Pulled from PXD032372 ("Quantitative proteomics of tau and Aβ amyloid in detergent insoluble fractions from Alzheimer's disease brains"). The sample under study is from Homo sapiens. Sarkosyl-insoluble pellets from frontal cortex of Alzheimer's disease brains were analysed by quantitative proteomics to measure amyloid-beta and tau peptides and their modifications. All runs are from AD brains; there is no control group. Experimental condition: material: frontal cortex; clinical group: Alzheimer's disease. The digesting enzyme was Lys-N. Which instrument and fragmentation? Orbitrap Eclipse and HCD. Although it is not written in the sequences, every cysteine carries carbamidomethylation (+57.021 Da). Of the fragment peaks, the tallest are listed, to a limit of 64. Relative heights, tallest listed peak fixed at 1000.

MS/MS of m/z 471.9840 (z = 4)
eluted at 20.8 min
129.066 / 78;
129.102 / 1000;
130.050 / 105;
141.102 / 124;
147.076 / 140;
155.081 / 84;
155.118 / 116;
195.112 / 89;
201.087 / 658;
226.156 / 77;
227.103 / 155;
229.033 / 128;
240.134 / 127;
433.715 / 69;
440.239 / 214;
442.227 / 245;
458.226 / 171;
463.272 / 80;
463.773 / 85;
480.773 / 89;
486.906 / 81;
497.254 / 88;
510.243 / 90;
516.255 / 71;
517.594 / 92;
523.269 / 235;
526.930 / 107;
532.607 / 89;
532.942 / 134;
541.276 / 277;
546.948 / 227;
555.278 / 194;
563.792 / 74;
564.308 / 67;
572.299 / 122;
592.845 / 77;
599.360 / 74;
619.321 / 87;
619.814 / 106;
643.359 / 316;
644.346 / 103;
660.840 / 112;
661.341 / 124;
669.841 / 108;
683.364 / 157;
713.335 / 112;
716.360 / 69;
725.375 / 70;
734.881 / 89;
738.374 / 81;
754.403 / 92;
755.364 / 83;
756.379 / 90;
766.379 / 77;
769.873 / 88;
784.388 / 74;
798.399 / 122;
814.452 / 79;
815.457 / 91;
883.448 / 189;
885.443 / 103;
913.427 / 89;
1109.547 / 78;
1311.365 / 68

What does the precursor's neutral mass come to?
It comes to 1883.907 Da, via (m/z − 1.00728) × 4.

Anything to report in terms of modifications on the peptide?
Nope.

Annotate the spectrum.
458.226 [b4]; 555.278 [b5 +P]; 683.364 [b6 +K]; 754.403 [b7 +A]; 883.448 [b8 +E]; 442.227 [b8++]; 1109.547 [b10 +PE]; 619.321 [b11++ +K]; 669.841 [b12++ +T]; 798.399 [b15++ +EGA]; 532.607 [b15+++]; 201.087 [y2-H2O]; 240.134 [b2-H2O]; 433.715 [b8-NH3++]; 660.840 [b12-H2O++]; 661.341 [b12-NH3++]; 725.375 [b13-H2O++]; 532.942 [b15+++ M+1]

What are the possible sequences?
KEEAPKAEPEKTEGAAEA (99%)

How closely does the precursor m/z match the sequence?
The m/z should be 471.9851 in theory, so the error is -2.3 ppm.

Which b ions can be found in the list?
b4, b5, b6, b7, b8, b10, b11, b12 and b15.

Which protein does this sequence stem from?
Brain acid soluble protein 1 (BASP1, P80723), residues 79 to 96.